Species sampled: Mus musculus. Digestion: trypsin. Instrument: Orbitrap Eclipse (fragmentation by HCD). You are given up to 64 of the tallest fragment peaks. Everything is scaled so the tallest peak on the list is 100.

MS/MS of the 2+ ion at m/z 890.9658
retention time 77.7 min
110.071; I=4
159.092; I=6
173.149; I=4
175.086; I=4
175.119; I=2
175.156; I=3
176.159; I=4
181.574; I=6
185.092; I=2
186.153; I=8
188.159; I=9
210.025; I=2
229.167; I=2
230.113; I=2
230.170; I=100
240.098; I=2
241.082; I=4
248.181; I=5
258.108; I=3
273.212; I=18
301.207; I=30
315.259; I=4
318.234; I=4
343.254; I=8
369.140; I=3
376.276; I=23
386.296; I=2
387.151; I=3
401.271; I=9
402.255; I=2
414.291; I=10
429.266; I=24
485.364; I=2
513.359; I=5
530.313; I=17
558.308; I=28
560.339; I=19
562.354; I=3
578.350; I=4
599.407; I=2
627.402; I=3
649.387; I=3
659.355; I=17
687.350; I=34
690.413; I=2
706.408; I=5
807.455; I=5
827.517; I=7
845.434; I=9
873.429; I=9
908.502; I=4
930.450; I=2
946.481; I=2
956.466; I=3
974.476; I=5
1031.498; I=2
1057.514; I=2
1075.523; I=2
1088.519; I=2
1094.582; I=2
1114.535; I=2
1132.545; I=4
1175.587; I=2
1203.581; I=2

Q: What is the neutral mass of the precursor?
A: Take the m/z, subtract 1.00728, multiply what remains by 2, and you get 1779.917 Da.

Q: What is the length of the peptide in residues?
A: Residue count: 11.

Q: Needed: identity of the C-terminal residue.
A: K, lysine.

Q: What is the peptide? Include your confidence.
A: [TMT6plex]-AQEEWTTGAW[Oxidation]K[TMT6plex] (90%)

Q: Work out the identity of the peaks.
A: 159.092 is imm(W), 230.113 is int TGA, 230.170 is tag ion, 240.098 is int QE-H2O, 258.108 is int QE, 273.212 is a1, 301.207 is b1, 369.140 is int QEE-H2O, 376.276 is y1, 387.151 is int QEE, 401.271 is a2, 429.266 is b2, 530.313 is a3, 558.308 is b3, 560.339 is y2-H2O, 578.350 is y2, 649.387 is y3, 659.355 is a4, 687.350 is b4, 706.408 is y4, 807.455 is y5, 845.434 is a5, 873.429 is b5, 908.502 is y6, 946.481 is a6, 956.466 is b6-H2O, 974.476 is b6, 1057.514 is b7-H2O, 1075.523 is b7, 1094.582 is y7, 1114.535 is b8-H2O, 1132.545 is b8, 1175.587 is a9, 1203.581 is b9

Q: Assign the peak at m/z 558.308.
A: m/z 558.308, ion b3, the first 3 residues (AQE), charge 1+.

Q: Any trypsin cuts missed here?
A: No missed sites.

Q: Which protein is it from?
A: Secretory carrier-associated membrane protein 5 (Scamp5, Q9JKD3), residues 186 to 196.

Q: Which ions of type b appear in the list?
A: b1, b2, b3, b4, b5, b6, b7, b8 and b9.